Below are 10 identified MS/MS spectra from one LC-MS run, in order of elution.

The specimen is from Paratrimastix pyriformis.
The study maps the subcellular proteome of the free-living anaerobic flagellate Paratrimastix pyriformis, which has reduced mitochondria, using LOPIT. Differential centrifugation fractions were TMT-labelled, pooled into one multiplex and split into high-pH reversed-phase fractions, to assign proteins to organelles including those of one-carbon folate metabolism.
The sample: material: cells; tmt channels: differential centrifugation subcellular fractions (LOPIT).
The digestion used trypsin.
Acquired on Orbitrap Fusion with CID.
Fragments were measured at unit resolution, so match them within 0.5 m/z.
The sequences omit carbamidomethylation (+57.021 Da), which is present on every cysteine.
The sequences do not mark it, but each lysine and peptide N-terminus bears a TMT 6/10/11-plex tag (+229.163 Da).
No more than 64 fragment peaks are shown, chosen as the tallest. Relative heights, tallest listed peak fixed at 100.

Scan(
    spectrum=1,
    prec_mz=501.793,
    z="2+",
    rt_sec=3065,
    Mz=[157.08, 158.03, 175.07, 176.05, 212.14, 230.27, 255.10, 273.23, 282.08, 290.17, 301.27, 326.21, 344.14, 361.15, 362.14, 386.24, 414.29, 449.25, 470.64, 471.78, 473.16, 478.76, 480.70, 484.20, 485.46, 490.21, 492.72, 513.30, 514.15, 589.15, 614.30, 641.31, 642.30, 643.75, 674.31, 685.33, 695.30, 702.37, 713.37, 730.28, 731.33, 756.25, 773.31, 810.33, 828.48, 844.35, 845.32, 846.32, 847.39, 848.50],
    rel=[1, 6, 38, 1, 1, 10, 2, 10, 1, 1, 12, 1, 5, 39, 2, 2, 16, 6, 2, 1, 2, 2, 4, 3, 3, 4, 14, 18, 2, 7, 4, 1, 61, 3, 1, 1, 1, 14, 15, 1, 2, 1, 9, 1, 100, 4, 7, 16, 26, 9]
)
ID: ALVEADR (confident, 99%)
Mods: only the fixed ones | Calculated monoisotopic mass: 1001.5708 Da
Explained peaks: 158.03 = y1-NH3, 175.07 = y1, 273.23 = a1, 301.27 = b1, 344.14 = y3-NH3, 361.15 = y3, 362.14 = y3 13C, 414.29 = b2, 485.46 = a3, 490.21 = y4, 492.72 = parent-H2O²⁺, 513.30 = b3, 514.15 = b3 13C, 589.15 = y5, 614.30 = a4, 642.30 = b4, 702.37 = y6, 713.37 = b5, 828.48 = b6

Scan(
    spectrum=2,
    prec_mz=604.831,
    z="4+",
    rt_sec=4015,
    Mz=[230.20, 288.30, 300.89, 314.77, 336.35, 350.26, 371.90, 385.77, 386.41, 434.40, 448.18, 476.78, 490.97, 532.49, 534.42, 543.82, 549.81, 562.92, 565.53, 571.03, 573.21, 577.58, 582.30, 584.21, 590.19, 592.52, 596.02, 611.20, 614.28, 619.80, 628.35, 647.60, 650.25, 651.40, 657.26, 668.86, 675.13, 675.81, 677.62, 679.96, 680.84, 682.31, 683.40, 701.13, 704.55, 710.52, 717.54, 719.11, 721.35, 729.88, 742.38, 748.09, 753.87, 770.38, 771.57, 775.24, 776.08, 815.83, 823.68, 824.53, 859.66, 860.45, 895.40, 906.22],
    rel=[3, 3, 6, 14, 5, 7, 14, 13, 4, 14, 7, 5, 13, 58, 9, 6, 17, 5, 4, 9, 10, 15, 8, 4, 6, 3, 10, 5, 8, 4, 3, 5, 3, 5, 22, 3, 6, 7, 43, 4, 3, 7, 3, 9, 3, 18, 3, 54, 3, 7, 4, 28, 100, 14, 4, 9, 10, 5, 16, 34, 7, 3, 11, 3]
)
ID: RLEAAPLSGNDKEECLR (confident, 99%)
Mods: only the fixed ones | Calculated monoisotopic mass: 2415.2946 Da
Explained peaks: 288.30 = y2, 314.77 = b3²⁺, 385.77 = b5²⁺, 386.41 = b1, 434.40 = b6²⁺, 448.18 = y3, 490.97 = b7²⁺, 532.49 = y6²⁺, 534.42 = b8²⁺, 549.81 = y12³⁺, 562.92 = b9²⁺, 614.28 = b13³⁺, 628.35 = b3, 657.26 = b14³⁺, 677.62 = b11²⁺, 719.11 = y10²⁺, 770.38 = b5, 771.57 = b5 13C, 775.24 = y11²⁺, 859.66 = y13²⁺, 895.40 = y14²⁺

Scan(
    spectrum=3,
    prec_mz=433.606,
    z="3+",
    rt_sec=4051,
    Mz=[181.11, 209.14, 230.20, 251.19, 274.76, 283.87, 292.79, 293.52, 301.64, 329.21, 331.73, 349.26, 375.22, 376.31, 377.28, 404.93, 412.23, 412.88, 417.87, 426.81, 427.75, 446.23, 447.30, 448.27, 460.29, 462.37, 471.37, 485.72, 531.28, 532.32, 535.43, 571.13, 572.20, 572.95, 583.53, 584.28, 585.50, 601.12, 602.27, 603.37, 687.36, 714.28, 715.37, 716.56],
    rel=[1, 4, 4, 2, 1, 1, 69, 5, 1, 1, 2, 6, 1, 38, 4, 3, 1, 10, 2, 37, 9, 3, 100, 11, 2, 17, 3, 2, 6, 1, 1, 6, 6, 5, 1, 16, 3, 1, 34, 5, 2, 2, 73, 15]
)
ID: VMAALHAK (confident, 99%)
Mods: only the fixed ones | Calculated monoisotopic mass: 1297.7946 Da
Explained peaks: 292.79 = b4-H2O²⁺ or y3²⁺, 376.31 = y1, 377.28 = y1 13C, 426.81 = b6²⁺, 447.30 = y2, 448.27 = y2 13C, 462.37 = b7²⁺, 531.28 = b3, 532.32 = b3 13C, 584.28 = y3, 602.27 = b4, 603.37 = b4 13C, 715.37 = b5, 716.56 = b5 13C

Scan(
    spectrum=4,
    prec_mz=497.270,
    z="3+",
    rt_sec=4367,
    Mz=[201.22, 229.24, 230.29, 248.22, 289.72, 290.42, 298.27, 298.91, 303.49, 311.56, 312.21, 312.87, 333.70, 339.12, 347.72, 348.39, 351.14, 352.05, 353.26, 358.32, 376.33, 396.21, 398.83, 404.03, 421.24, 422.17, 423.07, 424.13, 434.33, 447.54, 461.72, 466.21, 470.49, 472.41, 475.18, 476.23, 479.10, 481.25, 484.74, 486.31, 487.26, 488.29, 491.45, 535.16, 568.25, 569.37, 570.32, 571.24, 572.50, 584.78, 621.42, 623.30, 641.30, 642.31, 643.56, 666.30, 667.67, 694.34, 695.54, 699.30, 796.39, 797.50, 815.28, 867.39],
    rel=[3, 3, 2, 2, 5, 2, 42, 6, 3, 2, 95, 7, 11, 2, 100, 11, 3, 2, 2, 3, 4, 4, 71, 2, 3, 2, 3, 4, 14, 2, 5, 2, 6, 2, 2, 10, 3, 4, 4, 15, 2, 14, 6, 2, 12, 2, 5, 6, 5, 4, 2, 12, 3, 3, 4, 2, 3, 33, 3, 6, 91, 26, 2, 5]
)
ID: QQHAPMFVFR (confident, 99%)
Mods: only the fixed ones | Calculated monoisotopic mass: 1488.7863 Da
Explained peaks: 312.21 = b3²⁺, 347.72 = b4²⁺, 358.32 = b1, 396.21 = b5²⁺, 398.83 = y6²⁺, 421.24 = y3, 434.33 = y7²⁺, 461.72 = b6²⁺, 486.31 = b2, 487.26 = b2 13C, 568.25 = y4, 569.37 = y4 13C, 584.78 = b8²⁺, 623.30 = b3, 694.34 = b4, 699.30 = y5, 796.39 = y6, 797.50 = y6 13C, 867.39 = y7

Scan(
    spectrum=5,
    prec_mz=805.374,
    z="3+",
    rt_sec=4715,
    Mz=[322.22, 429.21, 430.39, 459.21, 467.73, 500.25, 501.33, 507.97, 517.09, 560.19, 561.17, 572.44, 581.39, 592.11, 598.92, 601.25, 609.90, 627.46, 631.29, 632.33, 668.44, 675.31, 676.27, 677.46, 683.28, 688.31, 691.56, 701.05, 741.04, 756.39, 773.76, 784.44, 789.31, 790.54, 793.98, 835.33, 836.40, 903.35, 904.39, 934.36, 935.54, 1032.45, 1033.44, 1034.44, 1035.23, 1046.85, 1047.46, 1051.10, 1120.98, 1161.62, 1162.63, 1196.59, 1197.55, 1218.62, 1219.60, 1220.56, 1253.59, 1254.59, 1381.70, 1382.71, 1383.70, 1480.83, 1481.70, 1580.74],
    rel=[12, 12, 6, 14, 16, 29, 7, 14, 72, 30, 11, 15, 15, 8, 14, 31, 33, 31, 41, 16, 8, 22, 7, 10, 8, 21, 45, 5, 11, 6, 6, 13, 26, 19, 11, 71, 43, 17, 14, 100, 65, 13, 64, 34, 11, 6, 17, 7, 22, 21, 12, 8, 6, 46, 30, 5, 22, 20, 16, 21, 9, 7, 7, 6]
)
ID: AQAMGTNEEGYVVCDTHFR (confident, 99%)
Mods: only the fixed ones | Calculated monoisotopic mass: 2413.0994 Da
Explained peaks: 322.22 = y2, 429.21 = b2, 459.21 = y3, 467.73 = y7²⁺, 500.25 = b3, 501.33 = b3 13C, 560.19 = y4, 561.17 = y4 13C, 572.44 = b9-H2O²⁺, 581.39 = b9²⁺, 598.92 = y9²⁺, 609.90 = b10²⁺, 627.46 = y10²⁺, 631.29 = b4, 632.33 = b4 13C, 675.31 = y5, 676.27 = y5 13C, 688.31 = b5, 691.56 = b11²⁺ or y11²⁺, 741.04 = b12²⁺, 756.39 = y12²⁺, 789.31 = b6, 835.33 = y6, 836.40 = y6 13C, 903.35 = b7, 934.36 = y7, 935.54 = y7 13C, 1032.45 = b8, 1033.44 = y8, 1034.44 = y8 13C, 1047.46 = b17²⁺, 1120.98 = b18²⁺, 1161.62 = b9, 1162.63 = b9 13C, 1196.59 = y9, 1197.55 = y9 13C, 1218.62 = b10, 1219.60 = b10 13C, 1253.59 = y10, 1254.59 = y10 13C, 1381.70 = b11, 1382.71 = y11, 1383.70 = y11 13C, 1480.83 = b12, 1481.70 = b12 13C

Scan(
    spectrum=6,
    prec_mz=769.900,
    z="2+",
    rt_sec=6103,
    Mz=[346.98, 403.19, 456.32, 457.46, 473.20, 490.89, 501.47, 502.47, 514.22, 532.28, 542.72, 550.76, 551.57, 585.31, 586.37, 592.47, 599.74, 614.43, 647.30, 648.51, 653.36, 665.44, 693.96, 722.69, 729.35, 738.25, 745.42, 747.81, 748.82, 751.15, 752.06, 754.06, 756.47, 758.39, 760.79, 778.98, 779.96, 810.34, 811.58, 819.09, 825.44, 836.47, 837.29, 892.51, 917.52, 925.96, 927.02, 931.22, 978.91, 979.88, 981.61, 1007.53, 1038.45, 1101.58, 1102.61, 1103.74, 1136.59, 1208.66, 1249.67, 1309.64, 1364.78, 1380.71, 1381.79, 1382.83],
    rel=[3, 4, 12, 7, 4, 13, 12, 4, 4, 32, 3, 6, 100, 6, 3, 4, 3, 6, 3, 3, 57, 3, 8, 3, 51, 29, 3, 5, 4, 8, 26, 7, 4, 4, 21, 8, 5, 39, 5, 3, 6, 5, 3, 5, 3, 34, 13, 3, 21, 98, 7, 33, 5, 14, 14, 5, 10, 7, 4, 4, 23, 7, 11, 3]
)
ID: TGLIDYDELDR (confident, 99%)
Mods: only the fixed ones | Calculated monoisotopic mass: 1537.7827 Da
Explained peaks: 403.19 = y3, 501.47 = b3, 502.47 = b3 13C, 514.22 = y4-H2O, 532.28 = y4, 614.43 = b4, 647.30 = y5, 729.35 = b5, 760.79 = parent-H2O²⁺, 810.34 = y6, 892.51 = b6, 1007.53 = b7, 1038.45 = y8, 1136.59 = b8, 1208.66 = y10, 1249.67 = b9, 1364.78 = b10

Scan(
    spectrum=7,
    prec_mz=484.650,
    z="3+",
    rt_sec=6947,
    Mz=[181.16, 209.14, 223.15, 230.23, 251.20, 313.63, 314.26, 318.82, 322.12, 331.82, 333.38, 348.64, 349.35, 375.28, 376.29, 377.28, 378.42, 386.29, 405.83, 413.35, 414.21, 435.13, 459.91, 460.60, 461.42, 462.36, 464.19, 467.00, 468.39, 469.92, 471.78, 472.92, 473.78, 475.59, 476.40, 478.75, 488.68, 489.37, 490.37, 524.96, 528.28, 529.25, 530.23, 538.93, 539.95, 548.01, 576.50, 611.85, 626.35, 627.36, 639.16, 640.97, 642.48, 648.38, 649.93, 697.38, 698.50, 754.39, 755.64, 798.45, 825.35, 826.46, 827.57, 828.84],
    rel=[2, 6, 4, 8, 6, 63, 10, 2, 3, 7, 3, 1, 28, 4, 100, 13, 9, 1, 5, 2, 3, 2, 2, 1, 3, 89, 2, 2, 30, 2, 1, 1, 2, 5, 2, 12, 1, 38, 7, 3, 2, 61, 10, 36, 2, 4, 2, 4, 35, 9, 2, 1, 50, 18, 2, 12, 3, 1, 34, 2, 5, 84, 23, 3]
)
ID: ALDILAHLK (confident, 99%)
Mods: only the fixed ones | Calculated monoisotopic mass: 1450.9277 Da
Explained peaks: 313.63 = y3²⁺, 349.35 = y4²⁺, 376.29 = y1, 377.28 = y1 13C, 405.83 = y5²⁺, 414.21 = b2, 462.36 = y6²⁺, 478.75 = parent-H2O³⁺, 489.37 = y2, 490.37 = y2 13C, 529.25 = b3, 530.23 = b3 13C, 538.93 = b8²⁺, 626.35 = y3, 627.36 = y3 13C, 642.48 = b4, 697.38 = y4, 698.50 = y4 13C, 755.64 = b5, 826.46 = b6, 827.57 = b6 13C

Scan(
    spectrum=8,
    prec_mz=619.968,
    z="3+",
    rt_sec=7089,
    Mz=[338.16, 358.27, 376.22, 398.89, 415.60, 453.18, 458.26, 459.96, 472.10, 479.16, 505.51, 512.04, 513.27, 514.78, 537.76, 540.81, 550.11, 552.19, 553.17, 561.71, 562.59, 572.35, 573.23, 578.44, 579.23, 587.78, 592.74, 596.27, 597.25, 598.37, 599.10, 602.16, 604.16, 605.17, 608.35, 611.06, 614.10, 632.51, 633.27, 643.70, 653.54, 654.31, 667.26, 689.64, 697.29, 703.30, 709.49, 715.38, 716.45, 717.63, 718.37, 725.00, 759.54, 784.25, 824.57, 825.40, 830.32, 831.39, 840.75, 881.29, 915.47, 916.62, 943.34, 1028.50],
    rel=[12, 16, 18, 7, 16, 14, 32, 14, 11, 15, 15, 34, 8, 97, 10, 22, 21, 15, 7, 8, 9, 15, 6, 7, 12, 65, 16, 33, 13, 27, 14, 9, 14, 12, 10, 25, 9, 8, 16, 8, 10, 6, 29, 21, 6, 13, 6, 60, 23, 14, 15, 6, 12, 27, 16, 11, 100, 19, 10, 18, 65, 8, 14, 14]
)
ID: NIDPDMIYDVDYR (confident, 99%)
Mods: only the fixed ones | Calculated monoisotopic mass: 1856.8818 Da
Explained peaks: 338.16 = y2, 415.60 = y6²⁺, 453.18 = y3, 458.26 = b6²⁺, 472.10 = y7²⁺, 514.78 = b7²⁺, 537.76 = y8²⁺, 552.19 = y4, 553.17 = y4 13C, 572.35 = b3, 573.23 = b3 13C, 596.27 = b8²⁺, 614.10 = parent-H2O³⁺, 643.70 = y10²⁺, 667.26 = y5, 703.30 = b10²⁺, 784.25 = b5, 830.32 = y6, 831.39 = y6 13C, 915.47 = b6, 916.62 = b6 13C, 943.34 = y7, 1028.50 = b7

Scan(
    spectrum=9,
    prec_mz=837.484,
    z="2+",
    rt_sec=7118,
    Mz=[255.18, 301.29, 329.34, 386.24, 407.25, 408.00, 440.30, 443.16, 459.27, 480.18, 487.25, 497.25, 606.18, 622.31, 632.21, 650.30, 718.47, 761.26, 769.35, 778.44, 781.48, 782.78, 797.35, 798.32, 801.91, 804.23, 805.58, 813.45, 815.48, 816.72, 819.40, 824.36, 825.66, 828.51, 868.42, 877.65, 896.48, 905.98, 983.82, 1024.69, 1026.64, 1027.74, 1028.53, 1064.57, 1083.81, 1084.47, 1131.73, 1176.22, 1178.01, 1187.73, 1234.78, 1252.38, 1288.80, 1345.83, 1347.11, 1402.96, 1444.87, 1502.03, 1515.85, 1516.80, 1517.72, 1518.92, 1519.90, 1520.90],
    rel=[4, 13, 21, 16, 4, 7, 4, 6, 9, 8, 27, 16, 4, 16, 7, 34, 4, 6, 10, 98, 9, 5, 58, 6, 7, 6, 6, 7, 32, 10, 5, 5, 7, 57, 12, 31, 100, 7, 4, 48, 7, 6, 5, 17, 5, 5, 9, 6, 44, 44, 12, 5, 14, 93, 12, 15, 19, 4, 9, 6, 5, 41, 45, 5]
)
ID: VGTYFVPALGPAPR (confident, 99%)
Mods: only the fixed ones | Calculated monoisotopic mass: 1672.9504 Da
Explained peaks: 255.18 = y2-NH3, 301.29 = a1, 329.34 = b1, 386.24 = b2, 440.30 = y4, 459.27 = a3, 480.18 = y5-NH3, 487.25 = b3, 497.25 = y5, 622.31 = a4, 650.30 = b4, 769.35 = a5, 778.44 = y8, 797.35 = b5, 798.32 = b5 13C, 828.51 = parent-H2O²⁺, 868.42 = a6, 877.65 = y9, 896.48 = b6, 1024.69 = y10, 1064.57 = b8, 1187.73 = y11, 1234.78 = b10, 1288.80 = y12, 1345.83 = y13, 1402.96 = b12

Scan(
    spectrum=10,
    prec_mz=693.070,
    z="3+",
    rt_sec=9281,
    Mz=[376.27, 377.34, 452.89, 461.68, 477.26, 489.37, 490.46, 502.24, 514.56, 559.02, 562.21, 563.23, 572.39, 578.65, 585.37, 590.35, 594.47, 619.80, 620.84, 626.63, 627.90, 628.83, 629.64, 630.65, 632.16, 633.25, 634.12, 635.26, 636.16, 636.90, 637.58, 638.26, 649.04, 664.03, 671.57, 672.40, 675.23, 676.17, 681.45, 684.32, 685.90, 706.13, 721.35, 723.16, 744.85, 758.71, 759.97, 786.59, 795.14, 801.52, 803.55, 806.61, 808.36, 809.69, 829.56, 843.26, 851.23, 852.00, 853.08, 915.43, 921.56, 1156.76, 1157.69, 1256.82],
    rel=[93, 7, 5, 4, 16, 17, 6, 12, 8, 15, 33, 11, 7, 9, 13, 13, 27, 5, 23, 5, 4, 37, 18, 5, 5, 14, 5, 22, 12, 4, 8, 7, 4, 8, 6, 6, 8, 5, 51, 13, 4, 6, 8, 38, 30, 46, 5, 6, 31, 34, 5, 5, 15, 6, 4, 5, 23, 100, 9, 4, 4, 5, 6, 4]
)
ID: ALEGSLDIQLGDFLK (fairly confident, 90%)
Mods: only the fixed ones | Calculated monoisotopic mass: 2076.1873 Da
Explained peaks: 376.27 = y1, 377.34 = y1 13C, 489.37 = y2, 490.46 = y2 13C, 578.65 = b9²⁺, 635.26 = b10²⁺, 664.03 = b11²⁺, 721.35 = b12²⁺, 795.14 = b13²⁺, 808.36 = y5, 851.23 = b14²⁺, 915.43 = b7, 921.56 = y6, 1156.76 = b9